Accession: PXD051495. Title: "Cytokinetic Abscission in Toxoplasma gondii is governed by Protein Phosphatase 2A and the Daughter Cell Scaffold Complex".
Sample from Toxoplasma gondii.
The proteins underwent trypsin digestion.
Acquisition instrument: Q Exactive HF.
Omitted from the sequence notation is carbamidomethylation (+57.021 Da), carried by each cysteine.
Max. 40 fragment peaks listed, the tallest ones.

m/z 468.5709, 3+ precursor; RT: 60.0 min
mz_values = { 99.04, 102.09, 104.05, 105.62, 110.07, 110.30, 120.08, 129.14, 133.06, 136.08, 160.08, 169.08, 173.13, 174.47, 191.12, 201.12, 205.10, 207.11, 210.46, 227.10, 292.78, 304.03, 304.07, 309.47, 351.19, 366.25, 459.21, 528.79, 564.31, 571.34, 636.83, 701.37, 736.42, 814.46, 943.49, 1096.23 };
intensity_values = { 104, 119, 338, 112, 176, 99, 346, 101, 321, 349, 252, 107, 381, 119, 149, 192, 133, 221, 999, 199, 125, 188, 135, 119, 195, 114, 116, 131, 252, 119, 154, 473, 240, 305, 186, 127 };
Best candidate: MTDLEIHEIFR (secure, 99%)
Mods: none
Theoretical neutral mass: 1402.6915 Da
Precursor error: -0.4 ppm
Intensity explained: 36%
Taxon: Toxoplasma gondii
Observed mass: 1402.691 Da
Ion assignments:
imm. M	104.05
imm. H	110.07
imm. F	120.08
a2	205.10
y5++	351.19
int TDLE	459.21
y8++	528.79
y4	564.31
y10++	636.83
y5	701.37
y6	814.46
y7	943.49